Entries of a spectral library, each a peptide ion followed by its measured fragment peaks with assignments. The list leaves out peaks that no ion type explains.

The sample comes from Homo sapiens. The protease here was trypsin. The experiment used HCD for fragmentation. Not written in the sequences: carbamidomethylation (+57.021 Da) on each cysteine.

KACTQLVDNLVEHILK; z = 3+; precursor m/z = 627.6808
130.086;21 "y1-NH3",
147.113;39 "y1",
201.123;23 "int VE-CO",
229.118;10 "int VE",
230.078;9 "int DN",
251.149;24 "int HI",
260.196;24 "y2",
267.108;8 "int EH",
295.141;9 "b5++",
351.682;8 "b6++",
366.176;41 "int VEH",
373.280;8 "y3",
380.192;20 "int EHI",
479.261;21 "int LVEH",
493.273;8 "int EHIL",
510.340;24 "y4",
572.298;9 "b10++",
589.276;70 "b5",
622.008;8 "precursor-NH3+++",
639.383;75 "y5",
685.339;7 "b6-NH3",
702.360;97 "b6",
738.452;100 "y6",
754.883;9 "b13++",
755.381;16 "b13++ isotope",
801.428;20 "b7",
851.526;36 "y7",
916.451;40 "b8",
965.576;19 "y8",
1030.494;53 "b9",
1063.567;15 "y9-NH3",
1080.602;45 "y9",
1143.588;8 "b10",
1179.673;10 "y10"
Assignment confidence: 99%